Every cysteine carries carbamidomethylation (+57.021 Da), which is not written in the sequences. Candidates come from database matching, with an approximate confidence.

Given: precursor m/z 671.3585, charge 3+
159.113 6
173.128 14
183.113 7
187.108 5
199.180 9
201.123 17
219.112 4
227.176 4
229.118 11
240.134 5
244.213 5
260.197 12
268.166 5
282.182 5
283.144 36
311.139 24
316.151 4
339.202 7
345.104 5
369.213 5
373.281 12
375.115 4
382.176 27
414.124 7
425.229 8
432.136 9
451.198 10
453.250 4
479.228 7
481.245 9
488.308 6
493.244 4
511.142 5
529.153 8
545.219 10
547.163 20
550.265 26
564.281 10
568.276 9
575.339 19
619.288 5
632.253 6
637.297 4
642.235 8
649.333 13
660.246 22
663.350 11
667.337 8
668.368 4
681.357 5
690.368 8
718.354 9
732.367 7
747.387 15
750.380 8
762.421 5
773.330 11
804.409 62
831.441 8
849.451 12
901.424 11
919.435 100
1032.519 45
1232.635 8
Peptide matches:
#1 YFAVSVLSIIDGGDSDILK: almost certain, 99%
Calculated monoisotopic mass: 2011.0514 Da
Error: +1.1 ppm
Bonds covered: 14 of 18
Protein: 60S ribosomal protein L30, putative (EHI_065740, C4LZZ0)
Position in protein: 88-106
Order taken from the database: Y1-F2, V6-L7, S8-I9, L18-K19
Peak assignments: VS-CO internal = 159.113, LS-CO internal = 173.128, LS-H2O internal = 183.113, VS internal = 187.108, II-CO internal = 199.180, LS internal = 201.123, FA internal = 219.112, II internal = 227.176, ID internal = 229.118, y2 = 260.197, a2 = 283.144, b2 = 311.139, SDI internal = 316.151, DGGD internal = 345.104, y3 = 373.281, GDSD internal = 375.115, b3 = 382.176, a4 = 453.250, b4 = 481.245, y4 = 488.308, b5-H2O = 550.265, b5 = 568.276, y5 = 575.339, b6-H2O = 649.333, y6 = 690.368, y7 = 747.387, b7-H2O = 762.421, y8 = 804.409, b8-H2O = 849.451, y9-H2O = 901.424, y9 = 919.435, y10 = 1032.519, y12 = 1232.635

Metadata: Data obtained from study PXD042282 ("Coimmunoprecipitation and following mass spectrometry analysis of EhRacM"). Sample source (organism): Entamoeba histolytica HM-1:IMSS. Sample details: strain: HM-1:IMSS; material: trophozoites; genotype: empty vector (pEhEx-HA mock); treatment: DSP crosslinking; medium: BIS medium; extract: anti-HA co-immunoprecipitation eluate. The protein sample was treated with trypsin for digestion. Acquired on Orbitrap Fusion Lumos.